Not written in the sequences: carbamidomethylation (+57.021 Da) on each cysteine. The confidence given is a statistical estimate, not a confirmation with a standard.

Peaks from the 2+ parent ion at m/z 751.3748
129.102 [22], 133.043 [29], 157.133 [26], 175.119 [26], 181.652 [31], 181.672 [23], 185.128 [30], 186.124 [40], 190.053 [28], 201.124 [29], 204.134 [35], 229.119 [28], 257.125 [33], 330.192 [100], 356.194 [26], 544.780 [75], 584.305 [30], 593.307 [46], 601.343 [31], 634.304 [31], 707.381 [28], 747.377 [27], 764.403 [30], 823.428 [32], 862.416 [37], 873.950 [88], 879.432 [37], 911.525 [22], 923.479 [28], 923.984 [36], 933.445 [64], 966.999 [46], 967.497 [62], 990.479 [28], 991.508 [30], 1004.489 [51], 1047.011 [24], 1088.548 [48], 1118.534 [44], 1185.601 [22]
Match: AIAQNAADIEAMGAR 0.99
Modified residues: none; Monoisotopic mass: 1500.7355 Da; Precursor mass error: -0.3 ppm; Share of listed intensity explained: 25%; Backbone bonds with an ion: 8 of 14; Protein match: Thiamine-monophosphate kinase (thiL, P9WG71); Location: 82-96; Protein's organism: Mycobacterium tuberculosis; Measured neutral mass: 1500.735 Da; Stretches of unproven order: A1-I2, A3-Q4, E10-A14
Matched peaks:
- y9, 933.45
- y10, 1004.49
- y11, 1118.53
- y8, 862.42
- internal NAA, 257.13
- y6, 634.30
- b2, 185.13
- y7, 747.38
- y1, 175.12
- a2, 157.13

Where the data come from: The sample analysed here came from Mycobacterium tuberculosis H37Rv. The digestion used trypsin. The experiment used Orbitrap Eclipse as its mass spectrometer.